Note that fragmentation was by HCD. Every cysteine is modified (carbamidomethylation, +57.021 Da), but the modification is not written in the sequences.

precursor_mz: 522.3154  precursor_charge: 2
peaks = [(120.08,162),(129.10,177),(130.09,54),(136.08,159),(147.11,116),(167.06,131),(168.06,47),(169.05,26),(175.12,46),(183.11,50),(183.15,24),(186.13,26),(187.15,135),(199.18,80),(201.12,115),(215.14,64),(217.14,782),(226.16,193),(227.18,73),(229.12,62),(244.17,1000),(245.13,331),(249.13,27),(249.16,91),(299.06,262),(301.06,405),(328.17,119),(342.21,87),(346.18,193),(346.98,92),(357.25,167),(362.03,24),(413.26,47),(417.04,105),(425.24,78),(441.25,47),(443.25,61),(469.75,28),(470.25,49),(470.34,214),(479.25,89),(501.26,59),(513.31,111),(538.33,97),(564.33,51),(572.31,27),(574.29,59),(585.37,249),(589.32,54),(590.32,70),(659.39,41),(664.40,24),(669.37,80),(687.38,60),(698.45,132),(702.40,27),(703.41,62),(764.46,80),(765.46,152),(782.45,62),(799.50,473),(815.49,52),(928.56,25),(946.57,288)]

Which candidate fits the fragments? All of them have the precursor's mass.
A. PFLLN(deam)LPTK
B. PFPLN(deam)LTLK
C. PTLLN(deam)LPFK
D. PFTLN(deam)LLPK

D, which is PFTLN(deam)LLPK.

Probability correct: 99%
Peak annotations: 120.08 imm(F), 129.10 y1-H2O, 130.09 y1-NH3, 147.11 y1, 187.15 int TL-CO, 199.18 int LL-CO, 201.12 int LN(deam)-CO, 215.14 int TL, 217.14 a2, 226.16 y2-H2O, 227.18 int LL, 229.12 int LN(deam), 244.17 y2, 245.13 b2, 249.13 int FT, 328.17 b3-H2O, 342.21 int LN(deam)L, 346.18 b3, 357.25 y3, 441.25 b4-H2O, 443.25 int TLN(deam)L, 470.34 y4, 513.31 prec-H2O 2+, 574.29 b5, 585.37 y5, 659.39 a6, 669.37 b6-H2O, 687.38 b6, 698.45 y6, 782.45 b7-H2O, 799.50 y7, 928.56 y8-H2O, 946.57 y8